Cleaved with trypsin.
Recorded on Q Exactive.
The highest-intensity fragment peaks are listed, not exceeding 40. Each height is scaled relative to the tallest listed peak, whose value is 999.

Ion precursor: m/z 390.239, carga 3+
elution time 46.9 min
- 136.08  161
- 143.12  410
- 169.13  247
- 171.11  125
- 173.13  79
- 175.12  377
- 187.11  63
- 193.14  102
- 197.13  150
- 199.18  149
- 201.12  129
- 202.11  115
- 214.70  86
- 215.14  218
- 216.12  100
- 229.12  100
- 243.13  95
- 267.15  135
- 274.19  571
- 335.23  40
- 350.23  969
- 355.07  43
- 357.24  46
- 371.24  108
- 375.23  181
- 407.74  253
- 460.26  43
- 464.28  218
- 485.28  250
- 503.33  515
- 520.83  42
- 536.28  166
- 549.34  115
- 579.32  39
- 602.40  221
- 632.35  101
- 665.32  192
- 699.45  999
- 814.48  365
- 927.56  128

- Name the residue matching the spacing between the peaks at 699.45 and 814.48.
  A gap of 115.03 fits aspartate (D), residue mass 115.03.

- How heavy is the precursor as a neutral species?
  Neutral mass: 1167.695 Da; formula: (m/z − 1.00728) × 3.

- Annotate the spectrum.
  143.12 internal-GI-CO, 169.13 internal-PV-CO, 171.11 internal-GI, 173.13 internal-VT-CO, 175.12 y1, 197.13 internal-PV, 201.12 internal-VT, 229.12 internal-ID, 350.23 y6²⁺, 375.23 y3, 407.74 y7²⁺, 464.28 y8²⁺, 503.33 y4, 520.83 y9²⁺, 549.34 y10²⁺, 602.40 y5, 699.45 y6, 814.48 y7, 927.56 y8

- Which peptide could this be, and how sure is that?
  AGIIDPVKVTR - 99%

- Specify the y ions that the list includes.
  y1, y3, y4, y5, y6, y7, y8, y9 and y10.

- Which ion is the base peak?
  m/z 699.45, ion y6, the last 6 residues (PVKVTR), charge 1+.